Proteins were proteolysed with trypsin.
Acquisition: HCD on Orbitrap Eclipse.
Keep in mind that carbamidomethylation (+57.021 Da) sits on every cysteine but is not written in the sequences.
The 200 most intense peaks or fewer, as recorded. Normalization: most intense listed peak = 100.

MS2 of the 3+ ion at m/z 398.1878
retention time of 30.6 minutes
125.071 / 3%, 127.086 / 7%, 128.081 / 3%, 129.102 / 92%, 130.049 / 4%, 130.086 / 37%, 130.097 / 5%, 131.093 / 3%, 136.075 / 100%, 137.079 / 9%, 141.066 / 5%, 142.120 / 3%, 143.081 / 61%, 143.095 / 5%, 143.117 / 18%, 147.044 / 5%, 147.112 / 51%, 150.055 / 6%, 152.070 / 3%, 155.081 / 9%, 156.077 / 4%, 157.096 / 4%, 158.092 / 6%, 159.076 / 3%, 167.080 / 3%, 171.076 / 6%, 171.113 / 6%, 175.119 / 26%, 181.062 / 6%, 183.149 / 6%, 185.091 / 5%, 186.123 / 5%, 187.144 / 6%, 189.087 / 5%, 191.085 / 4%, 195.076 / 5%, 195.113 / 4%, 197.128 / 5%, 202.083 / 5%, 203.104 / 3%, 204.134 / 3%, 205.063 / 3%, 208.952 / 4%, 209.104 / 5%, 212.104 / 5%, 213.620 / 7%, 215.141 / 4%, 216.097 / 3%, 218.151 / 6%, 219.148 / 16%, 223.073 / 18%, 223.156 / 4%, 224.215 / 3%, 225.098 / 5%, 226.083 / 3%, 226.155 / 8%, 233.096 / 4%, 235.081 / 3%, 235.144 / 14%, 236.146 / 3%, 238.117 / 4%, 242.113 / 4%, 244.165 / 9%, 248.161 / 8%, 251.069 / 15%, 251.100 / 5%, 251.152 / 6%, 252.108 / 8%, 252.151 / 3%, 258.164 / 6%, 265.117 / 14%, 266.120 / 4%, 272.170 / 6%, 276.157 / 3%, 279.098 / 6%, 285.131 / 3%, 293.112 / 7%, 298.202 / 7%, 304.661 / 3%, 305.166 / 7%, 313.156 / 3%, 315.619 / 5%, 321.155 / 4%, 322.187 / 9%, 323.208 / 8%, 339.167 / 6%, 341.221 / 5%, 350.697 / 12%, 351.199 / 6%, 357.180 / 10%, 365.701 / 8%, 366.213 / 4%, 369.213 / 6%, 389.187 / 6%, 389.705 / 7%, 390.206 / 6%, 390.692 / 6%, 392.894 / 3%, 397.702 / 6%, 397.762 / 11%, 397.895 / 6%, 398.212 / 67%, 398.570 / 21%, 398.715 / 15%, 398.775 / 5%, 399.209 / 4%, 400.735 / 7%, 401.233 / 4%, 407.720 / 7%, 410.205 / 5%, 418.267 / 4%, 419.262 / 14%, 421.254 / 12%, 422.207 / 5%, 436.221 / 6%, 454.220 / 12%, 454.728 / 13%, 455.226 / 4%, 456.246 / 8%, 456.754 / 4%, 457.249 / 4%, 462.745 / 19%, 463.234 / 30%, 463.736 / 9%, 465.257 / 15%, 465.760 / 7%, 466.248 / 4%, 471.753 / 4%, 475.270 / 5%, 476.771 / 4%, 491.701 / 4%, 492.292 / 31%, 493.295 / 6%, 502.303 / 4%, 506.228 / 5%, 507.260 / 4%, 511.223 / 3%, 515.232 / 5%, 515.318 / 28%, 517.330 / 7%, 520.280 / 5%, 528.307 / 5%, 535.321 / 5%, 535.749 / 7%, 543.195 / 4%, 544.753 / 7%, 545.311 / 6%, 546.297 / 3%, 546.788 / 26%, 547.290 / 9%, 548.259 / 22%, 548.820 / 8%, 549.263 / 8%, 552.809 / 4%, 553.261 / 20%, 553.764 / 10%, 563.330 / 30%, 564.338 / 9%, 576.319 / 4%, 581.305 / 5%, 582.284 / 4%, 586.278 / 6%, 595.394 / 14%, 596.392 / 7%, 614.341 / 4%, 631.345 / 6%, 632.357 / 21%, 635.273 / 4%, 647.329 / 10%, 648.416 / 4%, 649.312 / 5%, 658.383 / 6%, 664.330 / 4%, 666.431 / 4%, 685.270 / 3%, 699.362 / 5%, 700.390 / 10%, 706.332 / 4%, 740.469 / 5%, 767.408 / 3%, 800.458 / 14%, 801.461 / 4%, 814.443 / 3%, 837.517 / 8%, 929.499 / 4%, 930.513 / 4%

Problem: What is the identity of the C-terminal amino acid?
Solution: Arginine, written R.

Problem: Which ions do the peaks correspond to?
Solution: 492.292 y4 | 563.330 y5 | 463.234 y8-NH3^2 | 175.119 y1 | 553.261 y9^2 | 223.073 a2 | 251.069 b2 | 421.254 y3 | 350.697 y6^2 | 700.390 y6 | 553.764 y9^2+i | 564.338 y5+i | 322.187 y2 | 463.736 y8-NH3^2+i | 407.720 y7^2 | 544.753 y9-NH3^2 | 493.295 y4+i | 158.092 y1-NH3 | 351.199 y6^2+i | 315.619 b5^2 | 475.270 y4-NH3 | 471.753 y8^2 | 543.195 internal M(diox)QNH | 814.443 y7 | 546.297 y5-NH3

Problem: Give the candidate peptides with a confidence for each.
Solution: SM(diox)QNHAAVFR (prob. 90%)

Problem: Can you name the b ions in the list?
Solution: b2 and b5.